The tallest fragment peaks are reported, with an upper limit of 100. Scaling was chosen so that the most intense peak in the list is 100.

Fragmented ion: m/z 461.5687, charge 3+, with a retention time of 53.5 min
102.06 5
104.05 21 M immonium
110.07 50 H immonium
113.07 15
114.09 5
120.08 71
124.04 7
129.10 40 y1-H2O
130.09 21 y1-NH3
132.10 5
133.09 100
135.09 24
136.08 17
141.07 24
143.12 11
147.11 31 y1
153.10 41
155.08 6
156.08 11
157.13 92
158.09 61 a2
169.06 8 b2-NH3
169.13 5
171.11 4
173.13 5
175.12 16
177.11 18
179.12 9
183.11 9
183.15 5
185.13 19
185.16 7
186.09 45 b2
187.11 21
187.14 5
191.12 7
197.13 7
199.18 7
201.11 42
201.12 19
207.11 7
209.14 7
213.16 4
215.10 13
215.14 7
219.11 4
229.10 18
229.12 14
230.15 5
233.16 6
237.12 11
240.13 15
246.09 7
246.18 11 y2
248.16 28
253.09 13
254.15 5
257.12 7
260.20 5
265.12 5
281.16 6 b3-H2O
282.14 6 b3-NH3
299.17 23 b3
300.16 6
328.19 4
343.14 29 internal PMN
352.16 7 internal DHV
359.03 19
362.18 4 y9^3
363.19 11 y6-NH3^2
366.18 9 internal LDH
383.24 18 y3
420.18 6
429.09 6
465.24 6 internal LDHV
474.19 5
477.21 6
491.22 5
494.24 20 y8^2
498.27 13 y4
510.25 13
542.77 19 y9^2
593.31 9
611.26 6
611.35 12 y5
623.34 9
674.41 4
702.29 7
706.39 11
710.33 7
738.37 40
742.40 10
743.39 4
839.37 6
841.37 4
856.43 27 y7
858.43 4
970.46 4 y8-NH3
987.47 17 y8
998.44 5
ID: NAIPMNMLDHVK (confidence 99%)
Share of listed intensity explained: 34%
From protein: FACT complex subunit spt16 (dre4, Q8IRG6)
Position in protein: 878-889
Organism: Drosophila melanogaster
Measured neutral mass: 1381.684 Da
Order taken from the database: N1-A2, N6-M7

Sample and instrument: The sample is from Drosophila melanogaster. Enzyme used for proteolysis: trypsin. Acquisition details: instrument Q Exactive, fragmentation HCD.